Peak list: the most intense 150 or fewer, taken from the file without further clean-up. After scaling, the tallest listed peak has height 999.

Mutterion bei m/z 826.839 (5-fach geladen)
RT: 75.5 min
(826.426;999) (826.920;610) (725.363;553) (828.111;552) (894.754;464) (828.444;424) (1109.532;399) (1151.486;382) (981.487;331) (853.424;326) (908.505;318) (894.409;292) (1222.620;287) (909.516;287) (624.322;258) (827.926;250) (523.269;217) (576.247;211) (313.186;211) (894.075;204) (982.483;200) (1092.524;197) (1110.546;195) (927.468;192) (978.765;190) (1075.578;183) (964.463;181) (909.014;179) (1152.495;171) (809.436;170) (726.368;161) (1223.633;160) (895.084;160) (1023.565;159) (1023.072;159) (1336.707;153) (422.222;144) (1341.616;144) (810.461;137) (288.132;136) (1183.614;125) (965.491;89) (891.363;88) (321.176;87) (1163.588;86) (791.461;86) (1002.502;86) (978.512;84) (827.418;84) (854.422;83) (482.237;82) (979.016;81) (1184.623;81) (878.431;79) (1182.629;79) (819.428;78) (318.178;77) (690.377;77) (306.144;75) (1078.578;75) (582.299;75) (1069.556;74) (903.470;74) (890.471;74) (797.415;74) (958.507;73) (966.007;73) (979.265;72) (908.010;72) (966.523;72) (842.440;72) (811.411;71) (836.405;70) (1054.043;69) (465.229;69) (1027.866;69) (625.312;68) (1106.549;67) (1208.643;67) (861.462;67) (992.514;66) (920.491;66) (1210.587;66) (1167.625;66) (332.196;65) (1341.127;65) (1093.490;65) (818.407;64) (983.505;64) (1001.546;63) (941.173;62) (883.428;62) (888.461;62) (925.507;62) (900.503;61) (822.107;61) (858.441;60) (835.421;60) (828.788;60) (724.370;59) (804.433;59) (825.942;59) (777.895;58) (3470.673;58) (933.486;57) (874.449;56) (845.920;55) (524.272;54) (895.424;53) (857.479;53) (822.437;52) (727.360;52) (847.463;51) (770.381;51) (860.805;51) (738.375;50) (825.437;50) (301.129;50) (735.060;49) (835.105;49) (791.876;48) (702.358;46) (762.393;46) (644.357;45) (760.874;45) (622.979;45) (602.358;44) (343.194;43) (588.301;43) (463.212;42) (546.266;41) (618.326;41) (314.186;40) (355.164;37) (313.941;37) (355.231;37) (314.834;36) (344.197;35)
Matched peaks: 725.363 y7; 1109.532 y10; 981.487 y9; 853.424 y8; 908.505 b8; 1222.620 y11; 909.516 b8 M+1; 624.322 y6; 523.269 y5; 982.483 y9 M+1; 1092.524 y10-17; 964.463 y9-17; 726.368 y7 M+1; 1223.633 y11 M+1; 422.222 y4; 288.132 b3-18; 1183.614 b10; 321.176 y3; 854.422 y8 M+1; 482.237 y9-18^2+; 1184.623 b10 M+1; 306.144 b3; 890.471 b8-18; 836.405 y8-17; 1054.043 y18^2+; 1167.625 y20^2+; 818.407 y14^2+; 835.421 y8-18; 524.272 y5 M+1; 343.194 internal DKV; 546.266 y10-18^2+; 355.231 internal LLQ
Leading candidate: FASFIDKVQFLEQQNKVLETKWNLLQQQTTTTSSK at M+1
P(correct): 80%
Not ruled out: FASFIDKVQFLEQ(+0.98)QNKVLETKWNLLQQQTTTTSSK (10%)
Organism: Homo sapiens

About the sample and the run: This one is from Homo sapiens. Experimental condition: material: urine; method: MStern blot, Q Exactive, 75 min gradient, DDA. The sample was digested using trypsin. The peptide ions were fragmented by HCD.